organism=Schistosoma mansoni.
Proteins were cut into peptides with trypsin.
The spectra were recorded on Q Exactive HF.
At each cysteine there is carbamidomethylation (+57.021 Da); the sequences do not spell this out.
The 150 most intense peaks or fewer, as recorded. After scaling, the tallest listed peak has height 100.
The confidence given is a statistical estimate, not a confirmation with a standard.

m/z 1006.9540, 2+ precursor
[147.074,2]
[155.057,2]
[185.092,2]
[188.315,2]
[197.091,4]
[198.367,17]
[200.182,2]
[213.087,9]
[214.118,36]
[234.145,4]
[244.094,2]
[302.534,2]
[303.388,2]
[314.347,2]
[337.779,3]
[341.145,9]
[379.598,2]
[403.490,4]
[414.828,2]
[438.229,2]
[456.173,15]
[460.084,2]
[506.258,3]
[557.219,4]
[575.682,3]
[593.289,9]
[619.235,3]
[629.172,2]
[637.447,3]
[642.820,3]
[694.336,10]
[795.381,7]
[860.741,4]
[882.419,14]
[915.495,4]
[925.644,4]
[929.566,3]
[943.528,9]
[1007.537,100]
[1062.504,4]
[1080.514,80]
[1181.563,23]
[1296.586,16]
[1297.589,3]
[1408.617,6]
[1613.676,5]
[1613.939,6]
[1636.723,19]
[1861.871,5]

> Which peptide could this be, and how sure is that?
VNYPDQDTPTSTTSGSQSK
Chance of being right: 0.99

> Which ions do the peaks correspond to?
185.092 = int(PD-CO), 197.091 = b2-NH3, 213.087 = int(PD), 214.118 = b2, 234.145 = y2, 244.094 = int(DQ), 341.145 = int(PDQ), 456.173 = int(PDQD), 506.258 = y5, 557.219 = int(PDQDT), 593.289 = y6, 694.336 = y7, 795.381 = y8, 882.419 = y9, 1062.504 = y11-H2O, 1080.514 = y11, 1181.563 = y12, 1296.586 = y13, 1297.589 = y13 isotope, 1636.723 = y16

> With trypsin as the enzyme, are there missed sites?
Count: 0.